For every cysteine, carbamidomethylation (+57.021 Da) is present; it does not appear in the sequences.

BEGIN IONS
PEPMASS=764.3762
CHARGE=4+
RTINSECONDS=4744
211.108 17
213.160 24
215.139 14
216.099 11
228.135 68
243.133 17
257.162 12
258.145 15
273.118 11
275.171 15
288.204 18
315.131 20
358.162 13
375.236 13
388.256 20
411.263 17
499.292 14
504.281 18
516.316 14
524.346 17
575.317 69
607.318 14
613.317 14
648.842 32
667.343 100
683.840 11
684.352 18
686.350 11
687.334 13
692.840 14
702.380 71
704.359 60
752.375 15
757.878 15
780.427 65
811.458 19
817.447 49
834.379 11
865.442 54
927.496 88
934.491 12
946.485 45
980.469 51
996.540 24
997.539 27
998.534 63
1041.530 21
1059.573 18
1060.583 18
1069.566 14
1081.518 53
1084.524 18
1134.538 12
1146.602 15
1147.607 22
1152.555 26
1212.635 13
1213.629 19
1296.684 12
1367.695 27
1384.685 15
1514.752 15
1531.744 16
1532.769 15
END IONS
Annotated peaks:
275.171 y2 +QK
388.256 y3 +L
516.316 y4 +Q
702.380 y6 +GE
865.442 y7 +Y
980.469 y8 +D
1081.518 y9 +T
1152.555 y10 +A
228.135 b2 +LN
1384.685 b12
692.840 b12^2+
1531.744 b13 +F
257.162 y2-18
258.145 y2-17
499.292 y4-17
1134.538 y10-18
211.108 b2-17
683.840 b12-18^2+
273.118 int GSQ
315.131 int GEQ
358.162 int LDE
Assignment: LNLDEIVAHYDTFVGSQATDYGEQLQK
P(correct): 90%
Formula: C135H204N34O47
Theoretical neutral mass: 3053.4618 Da
Share of listed intensity explained: 32%
Backbone bonds with an ion: 11 of 26
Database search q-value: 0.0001
Measured neutral mass: 3053.476 Da
Likely interfering peptide: IPTVISAEGQFSLELEGTELR [z=3] - y2 288.204, b4 411.263, b5 524.346, y5 575.317, y6 704.359, b8 811.458, y7 817.447, y8 946.485, b10 996.540, y9 1059.573, y10 1146.602

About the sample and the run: Proteins were proteolysed with trypsin. Fragmentation type: HCD.